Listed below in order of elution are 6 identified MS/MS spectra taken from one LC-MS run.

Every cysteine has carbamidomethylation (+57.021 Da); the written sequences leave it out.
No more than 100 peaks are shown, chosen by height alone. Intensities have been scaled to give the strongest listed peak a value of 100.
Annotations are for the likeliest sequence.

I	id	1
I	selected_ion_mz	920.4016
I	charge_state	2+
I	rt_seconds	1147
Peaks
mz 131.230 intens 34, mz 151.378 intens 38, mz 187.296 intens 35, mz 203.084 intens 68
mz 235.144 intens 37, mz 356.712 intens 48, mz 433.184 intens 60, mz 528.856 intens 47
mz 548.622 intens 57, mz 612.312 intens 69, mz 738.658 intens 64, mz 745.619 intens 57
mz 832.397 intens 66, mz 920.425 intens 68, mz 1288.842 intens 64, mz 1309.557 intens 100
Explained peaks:
612.312 → y5
832.397 → y7
1309.557 → y11
203.084 → b2
Plausible peptides: {"MAEQAAENYGYHVNDK": 0.90}
PTMs: none | Precursor mass error: -0.4 ppm | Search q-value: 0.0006

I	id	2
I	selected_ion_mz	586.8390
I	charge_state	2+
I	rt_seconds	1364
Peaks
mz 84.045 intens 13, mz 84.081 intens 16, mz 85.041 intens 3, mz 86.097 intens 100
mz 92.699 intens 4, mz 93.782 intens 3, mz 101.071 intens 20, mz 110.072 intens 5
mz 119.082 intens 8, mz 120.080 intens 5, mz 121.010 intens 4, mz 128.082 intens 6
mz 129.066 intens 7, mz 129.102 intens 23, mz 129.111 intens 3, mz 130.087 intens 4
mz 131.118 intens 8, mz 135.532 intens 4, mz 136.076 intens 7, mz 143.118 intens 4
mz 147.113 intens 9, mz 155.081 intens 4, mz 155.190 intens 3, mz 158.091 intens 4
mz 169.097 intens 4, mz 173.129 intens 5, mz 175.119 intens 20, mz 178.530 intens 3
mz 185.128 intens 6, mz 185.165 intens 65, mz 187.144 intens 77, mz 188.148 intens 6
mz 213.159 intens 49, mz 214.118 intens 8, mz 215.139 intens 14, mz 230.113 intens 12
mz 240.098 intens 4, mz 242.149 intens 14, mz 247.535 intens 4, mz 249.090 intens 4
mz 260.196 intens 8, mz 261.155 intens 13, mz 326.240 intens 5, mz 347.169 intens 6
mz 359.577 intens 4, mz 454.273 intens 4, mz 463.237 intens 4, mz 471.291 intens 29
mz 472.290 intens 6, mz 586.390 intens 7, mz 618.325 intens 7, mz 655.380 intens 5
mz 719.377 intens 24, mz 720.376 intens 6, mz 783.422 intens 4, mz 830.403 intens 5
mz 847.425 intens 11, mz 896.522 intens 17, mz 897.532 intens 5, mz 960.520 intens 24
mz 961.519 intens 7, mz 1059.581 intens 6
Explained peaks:
147.113 → y1
261.155 → y2
471.291 → y4
618.325 → y5
719.377 → y6
847.425 → y7
960.520 → y8
1059.581 → y9
213.159 → b2
326.240 → b3
129.102 → y1-18
130.087 → y1-17
830.403 → y7-17
896.522 → y8-64
185.165 → a2
230.113 → int QT
242.149 → int LQ
249.090 → int TM[+15.9949]
84.045 → imm. Q-17
84.081 → imm. K-17
86.097 → imm. L/I
101.071 → imm. Q
472.290 → y4 isotope
720.376 → y6 isotope
897.532 → y8-64 isotope
961.519 → y8 isotope
Plausible peptides: {"IVLQTM[+15.9949]PINK": 0.99}
PTMs: oxidation on M6 | Precursor mass error: -0.0 ppm | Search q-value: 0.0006

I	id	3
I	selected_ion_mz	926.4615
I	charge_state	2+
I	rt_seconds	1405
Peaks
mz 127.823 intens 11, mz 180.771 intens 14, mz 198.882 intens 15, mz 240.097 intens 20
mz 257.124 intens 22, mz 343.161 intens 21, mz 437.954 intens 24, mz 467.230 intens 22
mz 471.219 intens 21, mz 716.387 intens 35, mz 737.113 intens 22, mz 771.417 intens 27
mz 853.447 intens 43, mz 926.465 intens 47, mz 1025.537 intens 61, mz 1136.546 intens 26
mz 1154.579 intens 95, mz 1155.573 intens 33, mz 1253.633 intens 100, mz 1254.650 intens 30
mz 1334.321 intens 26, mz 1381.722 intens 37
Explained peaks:
716.387 → y6
853.447 → y7
1025.537 → y9
1154.579 → y10
1253.633 → y11
1381.722 → y12
343.161 → b3
471.219 → b4
1136.546 → b10
926.465 → prec(2+)
257.124 → int QQ
1155.573 → y10 isotope
Plausible peptides: {"VDQQQVETAHRIEIEG": 0.90}
PTMs: none | Precursor mass error: -2.1 ppm | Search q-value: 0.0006

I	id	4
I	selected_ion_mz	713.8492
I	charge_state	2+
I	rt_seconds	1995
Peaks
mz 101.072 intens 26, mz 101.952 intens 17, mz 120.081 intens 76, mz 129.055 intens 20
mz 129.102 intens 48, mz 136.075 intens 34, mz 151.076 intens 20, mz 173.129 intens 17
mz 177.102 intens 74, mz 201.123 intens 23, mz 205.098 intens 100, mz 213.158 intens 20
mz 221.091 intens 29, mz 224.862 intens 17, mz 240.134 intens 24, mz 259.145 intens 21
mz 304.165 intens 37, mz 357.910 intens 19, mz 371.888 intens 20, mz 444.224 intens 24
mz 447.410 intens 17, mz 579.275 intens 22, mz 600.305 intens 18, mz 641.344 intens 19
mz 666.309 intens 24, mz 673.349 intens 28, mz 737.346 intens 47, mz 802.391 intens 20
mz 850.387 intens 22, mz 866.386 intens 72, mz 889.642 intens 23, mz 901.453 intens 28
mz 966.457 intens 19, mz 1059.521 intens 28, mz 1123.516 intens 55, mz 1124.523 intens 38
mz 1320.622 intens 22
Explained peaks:
579.275 → y5
666.309 → y6
737.346 → y7
866.386 → y8
1123.516 → y11
205.098 → b2
304.165 → b3
129.102 → y1-18
673.349 → y7-64
802.391 → y8-64
901.453 → y9-64
1059.521 → y11-64
444.224 → b5-18
177.102 → a2
173.129 → int TV-28
201.123 → int TV
120.081 → imm. F
1124.523 → y11 isotope
Plausible peptides: {"GFVGTVEASDAM[+15.9949]VK": 0.90}
PTMs: oxidation on M12 | Precursor mass error: +2.0 ppm | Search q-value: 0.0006

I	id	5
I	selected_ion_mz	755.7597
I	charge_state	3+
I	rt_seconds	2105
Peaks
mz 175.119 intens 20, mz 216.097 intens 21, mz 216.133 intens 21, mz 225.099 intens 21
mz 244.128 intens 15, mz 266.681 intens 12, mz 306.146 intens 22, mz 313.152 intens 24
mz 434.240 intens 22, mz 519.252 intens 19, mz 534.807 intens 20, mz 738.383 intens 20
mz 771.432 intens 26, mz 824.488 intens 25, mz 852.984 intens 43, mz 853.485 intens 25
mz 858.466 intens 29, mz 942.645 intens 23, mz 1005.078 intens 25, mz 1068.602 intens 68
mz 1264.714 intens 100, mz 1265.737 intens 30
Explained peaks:
771.432 → y6
858.466 → y7
1068.602 → y9
534.807 → y9(2+)
1264.714 → y11
852.984 → y16(2+)
216.133 → int SK
306.146 → int TGF
313.152 → int GPAS
853.485 → y16(2+) isotope
Plausible peptides: {"GVTGFVGPASKPVPLSPEELRK": 0.90}
PTMs: none | Precursor mass error: +1.9 ppm | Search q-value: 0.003

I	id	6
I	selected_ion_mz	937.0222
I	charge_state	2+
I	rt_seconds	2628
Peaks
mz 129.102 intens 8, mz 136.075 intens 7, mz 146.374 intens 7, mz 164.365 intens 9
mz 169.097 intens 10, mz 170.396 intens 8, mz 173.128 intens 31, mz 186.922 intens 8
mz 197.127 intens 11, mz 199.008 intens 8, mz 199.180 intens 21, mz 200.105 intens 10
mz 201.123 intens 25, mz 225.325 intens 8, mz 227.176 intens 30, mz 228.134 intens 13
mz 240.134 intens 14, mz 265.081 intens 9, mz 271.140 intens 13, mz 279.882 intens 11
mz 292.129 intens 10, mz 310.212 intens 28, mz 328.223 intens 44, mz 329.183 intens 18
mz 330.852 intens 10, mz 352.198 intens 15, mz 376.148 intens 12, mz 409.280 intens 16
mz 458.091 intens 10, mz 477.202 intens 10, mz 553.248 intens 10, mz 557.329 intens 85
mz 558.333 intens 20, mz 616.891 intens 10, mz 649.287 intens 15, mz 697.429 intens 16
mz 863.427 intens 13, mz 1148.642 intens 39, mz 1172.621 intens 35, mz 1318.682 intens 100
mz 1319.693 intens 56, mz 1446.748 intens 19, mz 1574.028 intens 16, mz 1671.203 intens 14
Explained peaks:
557.329 → y5
1318.682 → y12
1446.748 → y13
227.176 → b2
328.223 → b3
129.102 → y1-18
310.212 → b3-18
409.280 → b4-18
199.180 → a2
169.097 → int PA
173.128 → int TV-28
201.123 → int TV
228.134 → int VQ
329.183 → int TVQ
376.148 → int PYD
649.287 → int PYDTTA
136.075 → imm. Y
558.333 → y5 isotope
1319.693 → y12 isotope
Plausible peptides: {"LITVQPYDTTALPAIEK": 0.90}
PTMs: none | Precursor mass error: +2.9 ppm | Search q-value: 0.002

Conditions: Species listed for the study: Anaerostipes caccae and Pseudoramibacter alactolyticus. The protein sample was treated with trypsin for digestion. Note that the data were acquired on Q Exactive with HCD fragmentation.